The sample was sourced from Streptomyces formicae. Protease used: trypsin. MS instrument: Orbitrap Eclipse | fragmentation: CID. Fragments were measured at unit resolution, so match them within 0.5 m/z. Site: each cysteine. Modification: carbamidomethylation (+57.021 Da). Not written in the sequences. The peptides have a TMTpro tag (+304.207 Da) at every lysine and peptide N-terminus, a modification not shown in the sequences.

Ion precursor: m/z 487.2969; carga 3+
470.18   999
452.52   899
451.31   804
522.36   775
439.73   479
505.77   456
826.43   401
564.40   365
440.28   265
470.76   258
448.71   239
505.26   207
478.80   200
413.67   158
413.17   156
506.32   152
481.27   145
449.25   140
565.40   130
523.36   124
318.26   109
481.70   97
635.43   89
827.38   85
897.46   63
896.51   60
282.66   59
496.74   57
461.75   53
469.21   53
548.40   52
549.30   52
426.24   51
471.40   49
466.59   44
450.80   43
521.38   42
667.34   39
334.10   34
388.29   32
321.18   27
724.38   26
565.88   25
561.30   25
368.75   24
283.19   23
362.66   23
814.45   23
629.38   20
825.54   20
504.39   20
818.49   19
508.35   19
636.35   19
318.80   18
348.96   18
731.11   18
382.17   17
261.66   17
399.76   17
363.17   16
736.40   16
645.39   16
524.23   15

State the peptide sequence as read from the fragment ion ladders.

The precursor ion at m/z 487.2969 carries charge 3+, so its neutral mass is 1458.869 Da.

The y series goes from the C-terminus, and its starting value is water plus a proton (19.018):
y1 451.31: +432.29 = K(+304.21)
y2 564.40: +113.09 = L/I
y3 635.43: +71.03 = A
Between the last y ion and the whole peptide (MH+): 824.45 = an unassigned stretch

b ladder as read from the N-terminus, with a proton (1.007) as the base:
b2 561.30: +560.29 = maybe Q + Q, after taking off the terminal +304.21
b3 724.38: +163.08 = Y
b4 825.54: +101.16 = T
b5 896.51: +70.97 = A
Last b -> MH+ - H2O (whole peptide): 545.36 = maybe K(+304.21) + L/I; order not shown

These steps get as far as <560.29>YTALK, leaving the gaps open. L is written for L/I.

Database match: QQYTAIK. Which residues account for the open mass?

560.29: [+304.2071]-QQ, 560.324 by calculation
Whole peptide: calculated 1458.869 Da, measured 1458.869.

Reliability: almost certain, 99%
Explained peaks:
y_1: 451.31
y_2: 564.40
y_3: 635.43
y_3++: 318.26
y_4++: 368.75
b_2: 561.30
b_3: 724.38
b_4: 825.54
b_4++: 413.67
b_5: 896.51
b_5++: 448.71
b_6++: 505.77
b_5-H2O++: 439.73
p-H2O+++: 481.27
y_2 isotope: 565.40
y_3 isotope: 636.35